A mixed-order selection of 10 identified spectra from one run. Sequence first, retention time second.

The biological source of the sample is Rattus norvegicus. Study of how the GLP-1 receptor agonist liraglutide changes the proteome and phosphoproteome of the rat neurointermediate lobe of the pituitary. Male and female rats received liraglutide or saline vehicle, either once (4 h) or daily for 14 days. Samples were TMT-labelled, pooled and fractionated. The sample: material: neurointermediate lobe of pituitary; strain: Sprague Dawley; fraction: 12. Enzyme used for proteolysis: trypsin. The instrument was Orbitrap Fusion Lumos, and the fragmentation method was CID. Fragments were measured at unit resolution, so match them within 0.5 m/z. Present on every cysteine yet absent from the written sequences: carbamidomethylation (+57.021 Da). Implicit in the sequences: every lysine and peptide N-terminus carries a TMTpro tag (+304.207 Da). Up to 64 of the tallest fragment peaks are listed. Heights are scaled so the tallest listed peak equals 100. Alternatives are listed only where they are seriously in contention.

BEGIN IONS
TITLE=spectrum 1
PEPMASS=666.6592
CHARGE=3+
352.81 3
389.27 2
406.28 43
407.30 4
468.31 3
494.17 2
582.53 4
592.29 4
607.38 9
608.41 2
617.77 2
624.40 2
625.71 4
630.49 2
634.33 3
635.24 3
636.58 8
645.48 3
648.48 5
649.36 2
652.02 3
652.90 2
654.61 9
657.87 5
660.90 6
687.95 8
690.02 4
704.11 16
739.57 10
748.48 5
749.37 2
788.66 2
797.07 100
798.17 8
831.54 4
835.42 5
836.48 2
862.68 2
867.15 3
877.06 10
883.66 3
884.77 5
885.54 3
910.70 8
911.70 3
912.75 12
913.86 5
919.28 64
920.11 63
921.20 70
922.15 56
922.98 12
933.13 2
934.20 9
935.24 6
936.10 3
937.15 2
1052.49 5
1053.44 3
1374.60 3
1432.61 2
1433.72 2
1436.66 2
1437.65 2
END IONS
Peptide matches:
* YRPPQGCSGVADCAR 0.99
Peak labels: 389.27 y3-NH3; 406.28 y3; 407.30 y3 isotope; 468.31 b1; 592.29 y5; 607.38 b2-NH3; 608.41 b2-NH3 isotope; 624.40 b2; 654.61 b9++; 687.95 y13++; 704.11 b10++; 739.57 b11++; 748.48 y7; 749.37 y7 isotope; 797.07 b12++; 835.42 y8; 836.48 y8 isotope; 877.06 b13++; 912.75 b14++; 1052.49 y10; 1053.44 y10 isotope; 1374.60 y13
RT: 35.5 min

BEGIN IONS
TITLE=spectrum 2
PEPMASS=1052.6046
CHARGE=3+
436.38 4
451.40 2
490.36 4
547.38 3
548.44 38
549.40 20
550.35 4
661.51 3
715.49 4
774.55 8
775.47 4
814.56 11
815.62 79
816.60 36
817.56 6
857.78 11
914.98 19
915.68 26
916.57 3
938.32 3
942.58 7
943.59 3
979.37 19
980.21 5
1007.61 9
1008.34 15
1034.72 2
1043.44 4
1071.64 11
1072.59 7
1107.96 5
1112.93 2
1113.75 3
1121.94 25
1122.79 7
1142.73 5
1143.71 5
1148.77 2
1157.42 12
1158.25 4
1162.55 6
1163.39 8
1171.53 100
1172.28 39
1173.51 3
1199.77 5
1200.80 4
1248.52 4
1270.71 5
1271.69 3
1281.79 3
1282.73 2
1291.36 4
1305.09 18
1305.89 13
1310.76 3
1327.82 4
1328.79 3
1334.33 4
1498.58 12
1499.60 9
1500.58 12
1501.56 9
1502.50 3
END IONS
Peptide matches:
* GQGPAVQEPLKDQGPMVPGLPK 0.99
Peak labels: 451.40 y1; 490.36 b2; 547.38 b3; 548.44 y2; 661.51 y3; 715.49 b5; 814.56 b6; 815.62 y5; 816.60 y5 isotope; 857.78 b11++; 914.98 b12++; 938.32 y12++; 942.58 b7; 943.59 b7 isotope; 979.37 b13++; 1007.61 b14++; 1043.44 y14++; 1071.64 b8; 1072.59 b8 isotope; 1107.96 y15++; 1121.94 b16++; 1142.73 y8; 1143.71 y8 isotope; 1171.53 b17++ or y16++; 1199.77 y9; 1200.80 y9 isotope; 1281.79 b10; 1282.73 b10 isotope; 1305.09 b20++ or y19++; 1327.82 y10; 1328.79 y10 isotope
RT: 89.2 min

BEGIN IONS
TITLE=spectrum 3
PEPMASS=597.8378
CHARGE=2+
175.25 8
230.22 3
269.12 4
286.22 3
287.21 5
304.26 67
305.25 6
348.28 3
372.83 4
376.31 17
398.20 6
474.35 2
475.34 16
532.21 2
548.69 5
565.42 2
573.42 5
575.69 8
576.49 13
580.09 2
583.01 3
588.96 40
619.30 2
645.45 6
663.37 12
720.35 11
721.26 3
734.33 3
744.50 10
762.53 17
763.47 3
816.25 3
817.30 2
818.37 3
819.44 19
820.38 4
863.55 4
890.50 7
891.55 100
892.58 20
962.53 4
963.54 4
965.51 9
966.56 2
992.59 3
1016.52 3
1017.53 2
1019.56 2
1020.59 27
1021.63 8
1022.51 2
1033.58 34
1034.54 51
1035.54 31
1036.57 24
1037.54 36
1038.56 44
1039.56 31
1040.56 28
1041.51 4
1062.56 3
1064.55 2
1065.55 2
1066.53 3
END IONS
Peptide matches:
* AVTSVEER 0.99
Peak labels: 175.25 y1; 286.22 y2-H2O; 287.21 y2-NH3; 304.26 y2; 348.28 a1; 376.31 b1; 475.34 b2; 576.49 b3; 588.96 precursor-H2O++; 619.30 y5; 645.45 b4-H2O; 663.37 b4; 720.35 y6; 721.26 y6 isotope; 744.50 b5-H2O; 762.53 b5; 763.47 b5 isotope; 819.44 y7; 820.38 y7 isotope; 863.55 a6; 891.55 b6; 892.58 b6 isotope; 992.59 a7; 1020.59 b7; 1021.63 b7 isotope
RT: 30.6 min

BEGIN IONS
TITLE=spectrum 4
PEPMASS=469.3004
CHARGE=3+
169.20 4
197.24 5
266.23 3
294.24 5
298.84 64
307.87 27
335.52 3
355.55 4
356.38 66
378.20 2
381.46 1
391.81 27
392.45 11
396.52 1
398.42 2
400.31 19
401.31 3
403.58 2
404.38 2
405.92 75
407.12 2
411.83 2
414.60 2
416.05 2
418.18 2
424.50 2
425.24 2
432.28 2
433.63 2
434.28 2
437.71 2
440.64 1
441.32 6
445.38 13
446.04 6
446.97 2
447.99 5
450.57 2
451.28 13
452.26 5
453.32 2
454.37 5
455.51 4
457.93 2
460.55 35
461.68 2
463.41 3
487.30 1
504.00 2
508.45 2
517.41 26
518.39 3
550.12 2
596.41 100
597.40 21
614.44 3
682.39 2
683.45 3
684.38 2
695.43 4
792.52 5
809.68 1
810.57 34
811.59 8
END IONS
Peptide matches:
* VLPPVPVPQR 0.99
Peak labels: 298.84 y5++; 307.87 b3++; 356.38 b4++; 400.31 y3; 401.31 y3 isotope; 405.92 b5++; 445.38 y8++ or b6-H2O++; 454.37 b6++; 504.00 b7++; 517.41 b2; 518.39 b2 isotope; 596.41 y5; 597.40 y5 isotope; 614.44 b3; 695.43 y6; 792.52 y7; 810.57 b5; 811.59 b5 isotope
RT: 81.9 min

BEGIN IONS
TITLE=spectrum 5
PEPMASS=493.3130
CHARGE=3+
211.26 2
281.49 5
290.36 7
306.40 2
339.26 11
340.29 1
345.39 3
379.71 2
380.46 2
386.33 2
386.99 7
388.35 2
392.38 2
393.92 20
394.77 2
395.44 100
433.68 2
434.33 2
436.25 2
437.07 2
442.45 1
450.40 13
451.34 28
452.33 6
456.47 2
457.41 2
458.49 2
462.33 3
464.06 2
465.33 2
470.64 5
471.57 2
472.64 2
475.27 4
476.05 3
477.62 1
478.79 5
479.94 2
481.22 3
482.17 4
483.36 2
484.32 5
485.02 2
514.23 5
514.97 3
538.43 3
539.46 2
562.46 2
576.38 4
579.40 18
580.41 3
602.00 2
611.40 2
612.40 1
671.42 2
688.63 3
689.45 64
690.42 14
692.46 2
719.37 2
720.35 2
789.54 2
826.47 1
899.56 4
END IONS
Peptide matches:
* AEALPLQK 0.99
Peak labels: 345.39 b4++; 393.92 b5++; 395.44 y4++; 450.40 b6++; 451.34 y1; 452.33 y1 isotope; 576.38 b3; 579.40 y2; 580.41 y2 isotope; 689.45 b4; 690.42 b4 isotope; 692.46 y3; 789.54 y4; 899.56 b6
RT: 73.0 min

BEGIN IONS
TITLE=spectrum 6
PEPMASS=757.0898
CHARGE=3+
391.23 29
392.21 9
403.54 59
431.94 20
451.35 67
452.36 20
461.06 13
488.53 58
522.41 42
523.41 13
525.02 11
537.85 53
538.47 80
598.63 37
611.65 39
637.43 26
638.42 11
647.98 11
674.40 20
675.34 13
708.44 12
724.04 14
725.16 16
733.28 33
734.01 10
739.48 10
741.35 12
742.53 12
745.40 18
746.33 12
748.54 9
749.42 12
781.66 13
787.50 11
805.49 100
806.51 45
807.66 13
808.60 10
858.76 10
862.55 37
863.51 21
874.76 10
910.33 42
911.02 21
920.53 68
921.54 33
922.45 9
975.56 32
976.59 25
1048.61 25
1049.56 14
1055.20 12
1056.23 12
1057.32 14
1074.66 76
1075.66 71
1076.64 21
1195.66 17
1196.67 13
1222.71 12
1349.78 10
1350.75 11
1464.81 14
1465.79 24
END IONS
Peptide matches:
* LGCGGILVFQDPADAK 0.99
Peak labels: 403.54 y5++; 431.94 b6++; 451.35 y1; 452.36 y1 isotope; 522.41 y2; 523.41 y2 isotope; 525.02 y7++; 537.85 b8++; 598.63 y8++; 611.65 b9++; 637.43 y3; 638.42 y3 isotope; 647.98 y9++; 674.40 b4-H2O; 708.44 y4; 724.04 b11-H2O++; 733.28 b11++; 749.42 b5; 781.66 b12++; 787.50 y5-H2O; 805.49 y5; 806.51 y5 isotope; 862.55 b6; 863.51 b6 isotope; 874.76 b14++; 910.33 b15++; 920.53 y6; 921.54 y6 isotope; 975.56 b7; 976.59 b7 isotope; 1048.61 y7; 1049.56 y7 isotope; 1074.66 b8; 1195.66 y8; 1196.67 y8 isotope; 1349.78 b10; 1464.81 b11
RT: 105.2 min

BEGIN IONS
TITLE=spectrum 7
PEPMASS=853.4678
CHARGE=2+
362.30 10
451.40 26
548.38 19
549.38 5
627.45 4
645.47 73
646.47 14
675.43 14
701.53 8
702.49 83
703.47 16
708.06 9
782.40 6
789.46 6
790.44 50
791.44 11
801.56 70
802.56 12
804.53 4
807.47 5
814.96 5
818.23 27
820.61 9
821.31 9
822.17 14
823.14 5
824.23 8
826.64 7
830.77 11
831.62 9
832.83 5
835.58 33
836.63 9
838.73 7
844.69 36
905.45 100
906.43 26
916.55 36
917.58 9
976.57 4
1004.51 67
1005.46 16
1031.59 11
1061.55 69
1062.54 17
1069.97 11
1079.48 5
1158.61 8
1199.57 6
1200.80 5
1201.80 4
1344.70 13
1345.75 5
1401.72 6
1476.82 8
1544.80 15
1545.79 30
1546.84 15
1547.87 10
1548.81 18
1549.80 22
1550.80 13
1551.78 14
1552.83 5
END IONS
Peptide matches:
* GPSEDDVGPPK 0.99
Peak labels: 362.30 b1; 451.40 y1; 548.38 y2; 549.38 y2 isotope; 627.45 y3-H2O; 645.47 y3; 646.47 y3 isotope; 675.43 b4; 702.49 y4; 703.47 y4 isotope; 790.44 b5; 791.44 b5 isotope; 801.56 y5; 802.56 y5 isotope; 844.69 precursor-H2O++; 905.45 b6; 906.43 b6 isotope; 916.55 y6; 917.58 y6 isotope; 976.57 a7; 1004.51 b7; 1005.46 b7 isotope; 1031.59 y7; 1061.55 b8; 1062.54 b8 isotope; 1158.61 b9; 1344.70 y10; 1345.75 y10 isotope
RT: 53.6 min

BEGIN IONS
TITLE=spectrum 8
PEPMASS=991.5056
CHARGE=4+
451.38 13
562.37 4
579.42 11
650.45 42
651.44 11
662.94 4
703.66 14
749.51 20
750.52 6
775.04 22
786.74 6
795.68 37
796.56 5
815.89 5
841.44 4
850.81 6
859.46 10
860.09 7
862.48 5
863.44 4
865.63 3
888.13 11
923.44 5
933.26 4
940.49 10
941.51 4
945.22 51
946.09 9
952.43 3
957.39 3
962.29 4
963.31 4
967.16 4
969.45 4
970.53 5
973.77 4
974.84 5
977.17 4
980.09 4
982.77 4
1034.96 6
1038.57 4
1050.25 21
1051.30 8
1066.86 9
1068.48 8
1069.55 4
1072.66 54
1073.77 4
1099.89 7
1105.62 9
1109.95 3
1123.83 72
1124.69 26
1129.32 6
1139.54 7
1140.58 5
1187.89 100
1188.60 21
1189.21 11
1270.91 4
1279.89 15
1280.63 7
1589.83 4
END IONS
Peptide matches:
* FILDGWHEMDPENPLFQPSPSMNNLVAQK 0.99
Peak labels: 451.38 y1; 562.37 y2-NH3; 579.42 y2; 650.45 y3; 651.44 y3 isotope; 703.66 y10++; 749.51 y4; 750.52 y4 isotope; 775.04 b10++; 795.68 y12++; 859.46 y13++; 862.48 y5; 888.13 b12++; 933.26 y14++; 945.22 b13++; 1050.25 b15++; 1072.66 y7-H2O; 1073.77 y7-H2O isotope; 1123.83 b16++; 1187.89 b17++; 1279.89 b19++; 1589.83 y12
RT: 126.3 min

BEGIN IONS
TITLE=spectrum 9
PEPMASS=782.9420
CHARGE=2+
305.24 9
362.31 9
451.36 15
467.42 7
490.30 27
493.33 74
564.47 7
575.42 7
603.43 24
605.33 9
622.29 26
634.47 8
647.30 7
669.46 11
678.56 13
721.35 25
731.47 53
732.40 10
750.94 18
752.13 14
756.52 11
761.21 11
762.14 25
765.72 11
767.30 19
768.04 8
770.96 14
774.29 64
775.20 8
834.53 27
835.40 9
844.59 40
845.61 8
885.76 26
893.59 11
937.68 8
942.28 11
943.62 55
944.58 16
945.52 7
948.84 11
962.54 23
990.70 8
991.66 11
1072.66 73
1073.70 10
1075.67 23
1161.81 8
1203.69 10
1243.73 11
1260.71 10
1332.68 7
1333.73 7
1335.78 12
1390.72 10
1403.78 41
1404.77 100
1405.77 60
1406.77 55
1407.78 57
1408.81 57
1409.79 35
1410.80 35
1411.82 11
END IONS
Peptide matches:
* GQLQLVEGNFR 0.99
Peak labels: 305.24 y2-NH3; 362.31 b1; 490.30 b2; 493.33 y4; 575.42 a3; 603.43 b3; 605.33 y5-NH3; 622.29 y5; 721.35 y6; 731.47 b4; 732.40 b4 isotope; 774.29 precursor-H2O++; 834.53 y7; 835.40 y7 isotope; 844.59 b5; 845.61 b5 isotope; 943.62 b6; 944.58 b6 isotope; 962.54 y8; 1072.66 b7; 1073.70 b7 isotope; 1075.67 y9; 1203.69 y10; 1243.73 b9; 1390.72 b10
RT: 82.4 min

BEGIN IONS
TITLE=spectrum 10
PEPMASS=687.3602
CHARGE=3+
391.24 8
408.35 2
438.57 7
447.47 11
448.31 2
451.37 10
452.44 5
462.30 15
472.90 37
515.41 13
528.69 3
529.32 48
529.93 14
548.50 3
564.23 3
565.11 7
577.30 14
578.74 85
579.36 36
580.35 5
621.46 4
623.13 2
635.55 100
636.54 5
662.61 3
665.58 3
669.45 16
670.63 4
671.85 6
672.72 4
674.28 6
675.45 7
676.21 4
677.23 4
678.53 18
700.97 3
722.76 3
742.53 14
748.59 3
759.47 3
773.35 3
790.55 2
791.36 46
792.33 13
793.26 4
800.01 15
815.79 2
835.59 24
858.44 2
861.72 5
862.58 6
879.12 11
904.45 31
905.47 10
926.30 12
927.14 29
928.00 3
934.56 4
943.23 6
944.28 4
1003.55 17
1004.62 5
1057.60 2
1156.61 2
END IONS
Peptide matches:
* HMIEEIVLVDDASER 0.99
Peak labels: 391.24 y3; 462.30 y4; 472.90 b5++; 529.32 b6++; 577.30 y5; 578.74 b7++; 635.55 b8++; 669.45 b3-NH3; 670.63 b3-NH3 isotope; 674.28 y6-H2O; 742.53 b10++; 773.35 y7-H2O; 791.36 y7; 792.33 y7 isotope; 800.01 b11++; 835.59 b12++; 879.12 b13++; 904.45 y8; 905.47 y8 isotope; 1003.55 y9; 1004.62 y9 isotope; 1057.60 b6; 1156.61 b7
RT: 90.4 min